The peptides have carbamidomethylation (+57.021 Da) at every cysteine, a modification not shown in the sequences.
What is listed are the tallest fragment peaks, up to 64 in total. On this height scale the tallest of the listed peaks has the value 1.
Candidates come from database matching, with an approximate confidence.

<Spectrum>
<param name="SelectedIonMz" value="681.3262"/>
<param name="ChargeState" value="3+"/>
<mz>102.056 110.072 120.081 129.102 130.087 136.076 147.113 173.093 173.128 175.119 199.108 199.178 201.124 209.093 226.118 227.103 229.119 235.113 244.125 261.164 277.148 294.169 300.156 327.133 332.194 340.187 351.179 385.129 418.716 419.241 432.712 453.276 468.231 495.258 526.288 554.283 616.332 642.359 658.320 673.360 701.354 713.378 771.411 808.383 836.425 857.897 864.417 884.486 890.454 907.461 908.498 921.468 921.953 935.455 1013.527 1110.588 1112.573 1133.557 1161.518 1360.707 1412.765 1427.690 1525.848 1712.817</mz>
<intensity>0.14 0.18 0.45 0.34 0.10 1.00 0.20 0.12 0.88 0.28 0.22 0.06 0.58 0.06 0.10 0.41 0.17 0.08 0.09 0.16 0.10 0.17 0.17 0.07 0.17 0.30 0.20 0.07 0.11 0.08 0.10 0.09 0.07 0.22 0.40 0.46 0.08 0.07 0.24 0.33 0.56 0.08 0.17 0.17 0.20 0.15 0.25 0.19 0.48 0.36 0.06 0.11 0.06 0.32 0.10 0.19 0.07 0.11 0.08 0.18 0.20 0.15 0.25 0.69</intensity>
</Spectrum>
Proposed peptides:
  SLEPSTGEEQRDFMFLR (strong, 90%)
Mods: none; Theoretical neutral mass: 2040.9575 Da; Precursor error: -0.4 ppm; Explained intensity: 26%; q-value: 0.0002; From protein: tRNA methyltransferase 10 homolog C (Trmt10c, Q5U2R4); Protein positions: 160-176; Taxon: Rattus norvegicus; Precursor neutral mass: 2040.957 Da
Peak assignments:
Imm-E: 102.056
Imm-F: 120.081
a2: 173.128
y1: 175.119
b2: 201.124
int(LEP): 340.187
y5: 713.378
y13²⁺: 808.383
y8: 1112.573
y11: 1427.690
y14: 1712.817

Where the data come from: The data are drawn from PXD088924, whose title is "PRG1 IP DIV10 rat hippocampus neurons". Sample from Rattus norvegicus. Experimental condition: material: primary hippocampal neurons, immunoprecipitate; time: 10 days in vitro. Cleavage enzyme: trypsin. The mass spectrometer was Q Exactive HF-X. Fragment m/z values are singly charged equivalents where a charge could be assigned, and as recorded otherwise.